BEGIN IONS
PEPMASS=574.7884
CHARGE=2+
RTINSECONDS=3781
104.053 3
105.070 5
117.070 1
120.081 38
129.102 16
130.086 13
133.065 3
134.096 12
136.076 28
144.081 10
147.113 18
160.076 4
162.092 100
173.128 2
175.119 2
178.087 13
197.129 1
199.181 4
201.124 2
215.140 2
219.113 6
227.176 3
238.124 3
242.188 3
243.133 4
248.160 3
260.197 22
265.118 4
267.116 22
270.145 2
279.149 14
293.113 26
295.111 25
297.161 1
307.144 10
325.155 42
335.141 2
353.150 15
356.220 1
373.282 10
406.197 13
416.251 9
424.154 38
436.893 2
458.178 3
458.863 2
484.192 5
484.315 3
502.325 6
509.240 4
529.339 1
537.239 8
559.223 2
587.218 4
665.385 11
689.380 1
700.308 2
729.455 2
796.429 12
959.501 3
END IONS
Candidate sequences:
#1 [Acetyl]-FYMYEILK (prob. 80%)
#2 [Acetyl]-FYMYELLK (prob. 15%)
Measured neutral mass: 1147.562 Da
Fragment annotation (top candidate): imm(M) = 104.053; imm(F) = 120.081; y1-H2O = 129.102; y1-NH3 = 130.086; imm(Y) = 136.076; y1 = 147.113; a1 = 162.092; IL-CO internal = 199.181; EI-CO internal = 215.140; IL internal = 227.176; y2-H2O = 242.188; EI internal = 243.133; y2 = 260.197; YE-CO internal = 265.118; YM-CO internal = 267.116; YE internal = 293.113; YM internal = 295.111; a2 = 325.155; b2-H2O = 335.141; b2 = 353.150; EIL internal = 356.220; y3 = 373.282; YEI internal = 406.197; MYE internal = 424.154; YMY internal = 458.178; b3 = 484.192; y4-H2O = 484.315; y4 = 502.325; MYEI internal = 537.239; YMYE internal = 587.218; y5 = 665.385; y6 = 796.429; y7 = 959.501

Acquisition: The sample was obtained from Homo sapiens. Sample details: material: ejaculated spermatozoa. Proteins were cut into peptides with trypsin. These are HCD spectra.